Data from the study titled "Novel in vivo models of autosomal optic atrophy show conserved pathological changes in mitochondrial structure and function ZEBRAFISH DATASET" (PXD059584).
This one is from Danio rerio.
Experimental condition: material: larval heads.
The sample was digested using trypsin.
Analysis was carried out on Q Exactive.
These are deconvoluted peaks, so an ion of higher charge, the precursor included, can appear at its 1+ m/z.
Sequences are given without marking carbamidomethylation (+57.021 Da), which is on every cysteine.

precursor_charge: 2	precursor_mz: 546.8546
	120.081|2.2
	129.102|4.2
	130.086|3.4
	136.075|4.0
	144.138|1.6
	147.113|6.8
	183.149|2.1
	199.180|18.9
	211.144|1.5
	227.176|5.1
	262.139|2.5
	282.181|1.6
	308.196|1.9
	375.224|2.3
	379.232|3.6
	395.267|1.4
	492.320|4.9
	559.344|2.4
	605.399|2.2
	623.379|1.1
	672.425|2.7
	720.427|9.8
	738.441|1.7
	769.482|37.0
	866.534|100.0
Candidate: LLPPLAILDK
Probability correct: 0.99
Runners-up: -
Formula: C53H93N11O13
Explained intensity: 91%
Neutral mass: 1091.695 Da
Order taken from the database: none
Identified fragments: {"y1": 147.11, "y2": 262.14, "y3": 375.22, "y5": 559.34, "y6": 672.43, "y7": 769.48, "y8": 866.53, "b2": 227.18, "b6": 605.40, "y1-18": 129.10, "y1-17": 130.09, "a2": 199.18, "internal LP-28": 183.15, "internal LP": 211.14, "internal PLA": 282.18, "internal LPP": 308.20, "internal PPLA": 379.23, "internal PLAI": 395.27, "internal PPLAI": 492.32, "internal PLAILD": 623.38}